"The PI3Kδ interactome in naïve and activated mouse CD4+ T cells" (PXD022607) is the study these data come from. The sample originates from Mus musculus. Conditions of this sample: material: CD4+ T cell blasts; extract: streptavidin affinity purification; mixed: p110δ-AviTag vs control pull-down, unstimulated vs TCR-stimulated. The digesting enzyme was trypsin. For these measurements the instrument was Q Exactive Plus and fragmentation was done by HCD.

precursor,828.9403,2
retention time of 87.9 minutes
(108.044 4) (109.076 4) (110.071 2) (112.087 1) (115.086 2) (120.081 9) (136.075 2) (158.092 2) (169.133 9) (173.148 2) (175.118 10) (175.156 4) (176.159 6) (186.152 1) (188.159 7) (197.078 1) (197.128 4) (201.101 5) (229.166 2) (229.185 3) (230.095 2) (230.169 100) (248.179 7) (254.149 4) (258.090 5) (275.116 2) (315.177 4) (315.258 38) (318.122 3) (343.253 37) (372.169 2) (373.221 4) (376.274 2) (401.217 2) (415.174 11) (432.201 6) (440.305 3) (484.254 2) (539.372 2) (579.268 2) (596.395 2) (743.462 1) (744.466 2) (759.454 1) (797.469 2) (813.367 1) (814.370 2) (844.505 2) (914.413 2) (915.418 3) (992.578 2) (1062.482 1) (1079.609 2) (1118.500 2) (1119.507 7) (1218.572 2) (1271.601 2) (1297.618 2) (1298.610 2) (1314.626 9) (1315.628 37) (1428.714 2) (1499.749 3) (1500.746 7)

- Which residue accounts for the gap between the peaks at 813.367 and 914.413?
  Gap of 101.046 observed, consistent with residue mass 101.048 for threonine (T).

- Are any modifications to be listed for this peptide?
  Reportable modification: yes; a TMT 6/10/11-plex tag on the N-terminus and carbamidomethylation on C11.

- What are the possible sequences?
  1. (tmt)-LPVGFTFSFPC(cam)R | firm, 99%

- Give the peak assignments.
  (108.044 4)[?] (109.076 4)[?] (110.071 2)[?] (112.087 1)[R-NH3 immonium] (115.086 2)[?] (120.081 9)[F immonium] (136.075 2)[?] (158.092 2)[y1-NH3] (169.133 9)[?] (173.148 2)[?] (175.118 10)[y1] (175.156 4)[?] (176.159 6)[?] (186.152 1)[?] (188.159 7)[?] (197.078 1)[?] (197.128 4)[?] (201.101 5)[?] (229.166 2)[?] (229.185 3)[?] (230.095 2)[?] (230.169 100)[intact tag] (248.179 7)[?] (254.149 4)[internal PVG] (258.090 5)[?] (275.116 2)[?] (315.177 4)[?] (315.258 38)[a1] (318.122 3)[y2-NH3] (343.253 37)[b1] (372.169 2)[?] (373.221 4)[?] (376.274 2)[?] (401.217 2)[internal PVGF] (415.174 11)[y3-NH3] (432.201 6)[y3] (440.305 3)[b2] (484.254 2)[?] (539.372 2)[b3] (579.268 2)[y4] (596.395 2)[b4] (743.462 1)[b5] (744.466 2)[?] (759.454 1)[?] (797.469 2)[?] (813.367 1)[y6] (814.370 2)[y6 isotope] (844.505 2)[b6] (914.413 2)[y7] (915.418 3)[?] (992.578 2)[?] (1062.482 1)[?] (1079.609 2)[?] (1118.500 2)[y9] (1119.507 7)[?] (1218.572 2)[?] (1271.601 2)[?] (1297.618 2)[?] (1298.610 2)[?] (1314.626 9)[y11] (1315.628 37)[?] (1428.714 2)[?] (1499.749 3)[?] (1500.746 7)[?]